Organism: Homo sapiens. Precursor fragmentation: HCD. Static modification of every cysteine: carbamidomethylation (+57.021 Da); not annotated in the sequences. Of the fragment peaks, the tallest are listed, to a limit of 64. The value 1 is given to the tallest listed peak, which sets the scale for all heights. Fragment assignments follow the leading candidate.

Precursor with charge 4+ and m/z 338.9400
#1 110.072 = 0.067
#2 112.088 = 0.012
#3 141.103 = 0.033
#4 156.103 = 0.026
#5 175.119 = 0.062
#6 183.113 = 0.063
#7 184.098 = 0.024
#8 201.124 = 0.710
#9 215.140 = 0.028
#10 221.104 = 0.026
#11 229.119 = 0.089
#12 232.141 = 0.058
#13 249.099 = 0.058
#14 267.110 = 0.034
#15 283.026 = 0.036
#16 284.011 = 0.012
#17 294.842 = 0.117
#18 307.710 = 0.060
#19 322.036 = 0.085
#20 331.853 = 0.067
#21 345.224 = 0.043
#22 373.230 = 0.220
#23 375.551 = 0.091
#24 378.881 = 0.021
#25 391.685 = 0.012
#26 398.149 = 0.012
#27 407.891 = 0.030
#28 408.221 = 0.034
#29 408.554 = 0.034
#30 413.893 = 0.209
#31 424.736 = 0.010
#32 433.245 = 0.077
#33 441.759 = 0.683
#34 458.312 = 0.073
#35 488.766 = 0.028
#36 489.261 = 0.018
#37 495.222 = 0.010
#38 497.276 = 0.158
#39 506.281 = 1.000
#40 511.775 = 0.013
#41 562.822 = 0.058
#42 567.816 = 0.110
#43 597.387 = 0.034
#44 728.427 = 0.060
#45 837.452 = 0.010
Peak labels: 307.710 [y5^2]; 373.230 [y6^2 +M]; 441.759 [y7^2 +H]; 294.842 [y7^3]; 506.281 [y8^2 +E]; 562.822 [y9^2 +L]; 375.551 [y9^3]; 413.893 [y10^3 +D]; 229.119 [b2 +ID]; 597.387 [y5-NH3]; 728.427 [y6-NH3]; 433.245 [y7-NH3^2]; 497.276 [y8-H2O^2]; 201.124 [a2]; 215.140 [int(TI)]; 267.110 [int(EH)]; 110.072 [Imm-H]; 112.088 [Imm-R-NH3]
Peptide: IDLEHMRTIKP - 0.98
Modified residues: none
Formula: C59H101N17O17S
Share of listed intensity explained: 79%
Protein match: Ras-related protein Rab-28 (RAB28, P51157)
Stretches of unproven order: R7-P11